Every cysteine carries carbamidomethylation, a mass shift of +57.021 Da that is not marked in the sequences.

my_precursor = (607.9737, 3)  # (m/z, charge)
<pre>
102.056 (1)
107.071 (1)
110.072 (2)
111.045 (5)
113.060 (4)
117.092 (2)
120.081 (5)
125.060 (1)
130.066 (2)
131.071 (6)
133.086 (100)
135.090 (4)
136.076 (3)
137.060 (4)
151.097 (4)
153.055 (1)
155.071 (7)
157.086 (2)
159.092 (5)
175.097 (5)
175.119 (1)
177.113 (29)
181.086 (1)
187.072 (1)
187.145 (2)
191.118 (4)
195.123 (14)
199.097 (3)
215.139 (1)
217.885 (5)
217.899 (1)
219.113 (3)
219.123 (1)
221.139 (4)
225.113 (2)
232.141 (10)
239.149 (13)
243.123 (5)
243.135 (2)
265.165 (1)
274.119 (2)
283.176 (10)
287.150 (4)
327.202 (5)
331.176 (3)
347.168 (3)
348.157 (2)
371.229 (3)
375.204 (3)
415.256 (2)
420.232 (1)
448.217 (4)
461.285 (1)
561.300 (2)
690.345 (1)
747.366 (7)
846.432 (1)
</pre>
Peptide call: AFELELSWVGELTN[+0.9840]GR, probability 0.99
Modified residues: deamidation on N14 | Calculated monoisotopic mass: 1820.8945 Da | Error: +2.6 ppm | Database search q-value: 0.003 | Protein: Proteasome subunit alpha type-3 (PSMA3, P25788) | Species: Homo sapiens | Stretches of unproven order: A1-F2, L4-W8
Peak assignments:
102.06 → imm(E)
120.08 → imm(F)
159.09 → imm(W)
175.12 → y1
191.12 → a2
219.11 → b2
232.14 → y2
347.17 → y3
348.16 → b3
448.22 → y4
561.30 → y5
690.35 → y6
747.37 → y7
846.43 → y8

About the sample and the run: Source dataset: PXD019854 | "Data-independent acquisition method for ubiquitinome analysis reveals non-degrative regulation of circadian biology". Biological source: Homo sapiens. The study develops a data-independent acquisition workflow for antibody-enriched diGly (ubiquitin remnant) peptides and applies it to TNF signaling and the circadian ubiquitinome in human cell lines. Protease for the digest: trypsin. Mass spectrometer Q Exactive, fragmentation HCD.